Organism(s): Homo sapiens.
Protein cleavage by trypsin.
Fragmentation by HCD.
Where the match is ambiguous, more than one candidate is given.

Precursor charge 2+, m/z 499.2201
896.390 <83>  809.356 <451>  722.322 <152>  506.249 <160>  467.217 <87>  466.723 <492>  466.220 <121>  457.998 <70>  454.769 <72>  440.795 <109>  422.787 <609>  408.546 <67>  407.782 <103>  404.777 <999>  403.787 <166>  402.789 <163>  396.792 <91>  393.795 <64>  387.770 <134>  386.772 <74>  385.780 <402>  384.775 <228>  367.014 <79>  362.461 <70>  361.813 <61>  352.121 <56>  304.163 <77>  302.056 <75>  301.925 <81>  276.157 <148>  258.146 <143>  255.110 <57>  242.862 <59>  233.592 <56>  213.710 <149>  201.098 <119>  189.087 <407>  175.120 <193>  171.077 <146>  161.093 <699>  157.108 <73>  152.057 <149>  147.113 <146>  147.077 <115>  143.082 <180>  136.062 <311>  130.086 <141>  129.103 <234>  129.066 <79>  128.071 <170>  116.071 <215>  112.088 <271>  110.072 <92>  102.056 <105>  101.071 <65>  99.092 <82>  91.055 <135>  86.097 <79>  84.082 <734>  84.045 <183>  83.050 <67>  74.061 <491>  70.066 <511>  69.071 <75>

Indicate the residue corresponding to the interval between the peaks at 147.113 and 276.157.
The difference is 129.044, which corresponds to glutamate (E), residue mass 129.043.

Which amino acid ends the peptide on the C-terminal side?
The residue is lysine (K).

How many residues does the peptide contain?
9 residues in total.

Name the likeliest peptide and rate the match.
1) TSSSETEEK (prob. 99%)

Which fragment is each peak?
m/z 74.061: a1
m/z 84.045: imm. E-H2O
m/z 84.082: imm. K-NH3
m/z 102.056: imm. E
m/z 129.103: y1-H2O
m/z 130.086: y1-NH3
m/z 147.113: y1
m/z 161.093: a2
m/z 171.077: b2-H2O
m/z 189.087: b2
m/z 258.146: y2-H2O
m/z 276.157: y2
m/z 506.249: y4
m/z 722.322: y6
m/z 809.356: y7
m/z 896.390: y8

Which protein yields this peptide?
CD2-associated protein (CD2AP, Q9Y5K6), residues 231 to 239.

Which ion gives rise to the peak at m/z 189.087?
It is b2 at m/z 189.087: the first 2 residues (TS), charge 1+.

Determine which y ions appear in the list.
y1, y2, y4, y6, y7 and y8.

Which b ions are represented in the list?
b2.